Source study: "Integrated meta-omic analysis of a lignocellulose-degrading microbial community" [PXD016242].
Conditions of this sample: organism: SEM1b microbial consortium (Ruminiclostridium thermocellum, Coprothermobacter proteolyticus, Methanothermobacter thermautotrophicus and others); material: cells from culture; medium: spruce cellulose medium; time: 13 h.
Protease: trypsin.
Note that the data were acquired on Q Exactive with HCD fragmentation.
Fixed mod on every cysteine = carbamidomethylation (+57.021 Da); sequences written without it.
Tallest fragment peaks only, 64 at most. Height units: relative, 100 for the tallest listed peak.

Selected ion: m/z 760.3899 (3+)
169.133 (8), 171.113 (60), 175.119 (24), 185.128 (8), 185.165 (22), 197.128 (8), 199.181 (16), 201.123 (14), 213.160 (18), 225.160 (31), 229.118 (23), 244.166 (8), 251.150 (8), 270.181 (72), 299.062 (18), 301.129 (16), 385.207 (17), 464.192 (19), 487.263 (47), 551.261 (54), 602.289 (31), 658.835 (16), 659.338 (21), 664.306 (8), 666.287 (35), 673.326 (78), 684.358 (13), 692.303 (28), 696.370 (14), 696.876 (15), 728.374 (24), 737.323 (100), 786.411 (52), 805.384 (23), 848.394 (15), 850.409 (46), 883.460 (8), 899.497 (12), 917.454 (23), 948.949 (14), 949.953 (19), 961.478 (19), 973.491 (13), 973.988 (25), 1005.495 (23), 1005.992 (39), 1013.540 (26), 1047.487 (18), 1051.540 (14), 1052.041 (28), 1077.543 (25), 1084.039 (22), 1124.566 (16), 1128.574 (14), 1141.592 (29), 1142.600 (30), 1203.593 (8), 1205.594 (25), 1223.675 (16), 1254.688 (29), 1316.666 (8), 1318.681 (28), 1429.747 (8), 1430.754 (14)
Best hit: IGVLDYYHLQNLIADTQM[Oxidation]R, probability 99%
Modifications: oxidation on M18
Theoretical neutral mass: 2278.1416 Da
Share of listed intensity explained: 69%
Cleavages seen: 13 of 18
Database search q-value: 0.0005
Protein: Flotillin-like protein FloA (floA, A3DDR3)
Measured neutral mass: 2278.148 Da
Residues the ladder does not order: I1-G2, D5-Y7, T16-M18
Interpreted peaks:
175.119  y1+
551.261  y4+
666.287  y5+
737.323  y6+
850.409  y7+
1077.543  y9+
1205.594  y10+
1318.681  y11+
728.374  y12++
948.949  y15++
1005.495  y16++
171.113  b2+
270.181  b3+
961.478  b8+
1316.666  b11+
658.835  b11++
1429.747  b12+
487.263  y4-CH4SO+
602.289  y5-CH4SO+
673.326  y6-CH4SO+
786.411  y7-CH4SO+
899.497  y8-CH4SO+
1013.540  y9-CH4SO+
1141.592  y10-CH4SO+
1254.688  y11-CH4SO+
696.370  y12-CH4SO++
973.491  y16-CH4SO++
385.207  int. GVLD
464.192  int. YYH
659.338  b11++ isotope
696.876  y12-CH4SO++ isotope
973.988  y16-CH4SO++ isotope
1005.992  y16++ isotope
1142.600  y10-CH4SO+ isotope